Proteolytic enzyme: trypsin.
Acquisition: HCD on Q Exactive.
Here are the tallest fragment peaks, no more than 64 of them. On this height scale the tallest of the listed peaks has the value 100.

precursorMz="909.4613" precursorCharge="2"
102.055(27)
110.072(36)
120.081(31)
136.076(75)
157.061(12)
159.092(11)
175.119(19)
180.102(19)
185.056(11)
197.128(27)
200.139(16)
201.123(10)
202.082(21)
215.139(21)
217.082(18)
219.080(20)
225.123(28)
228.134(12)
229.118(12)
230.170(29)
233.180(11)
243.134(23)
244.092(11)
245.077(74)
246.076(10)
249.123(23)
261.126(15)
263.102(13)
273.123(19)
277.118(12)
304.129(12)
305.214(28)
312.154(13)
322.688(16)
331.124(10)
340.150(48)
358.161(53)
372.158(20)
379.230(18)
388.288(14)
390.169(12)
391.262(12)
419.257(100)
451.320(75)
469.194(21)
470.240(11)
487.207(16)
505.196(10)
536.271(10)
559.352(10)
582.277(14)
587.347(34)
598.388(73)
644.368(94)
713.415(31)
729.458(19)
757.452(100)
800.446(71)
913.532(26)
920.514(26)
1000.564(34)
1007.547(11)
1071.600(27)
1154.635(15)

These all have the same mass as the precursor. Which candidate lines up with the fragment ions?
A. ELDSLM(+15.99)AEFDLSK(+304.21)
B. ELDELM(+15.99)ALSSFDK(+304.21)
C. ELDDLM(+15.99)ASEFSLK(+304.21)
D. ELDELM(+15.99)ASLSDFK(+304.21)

The answer is D.

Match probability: 0.99
Peak assignments:
  102.055 a1
  120.081 immonium F
  215.139 a2
  225.123 b2-H2O
  243.134 b2
  305.214 intact tag
  340.150 b3-H2O
  358.161 b3
  372.158 internal ELM(+15.99)-H2O
  390.169 internal ELM(+15.99)
  451.320 y1
  469.194 b4-H2O
  487.207 b4
  505.196 internal DELM(+15.99)
  582.277 b5-H2O
  598.388 y2
  713.415 y3
  800.446 y4
  913.532 y5
  1000.564 y6
  1071.600 y7
  1154.635 y8-CH4SO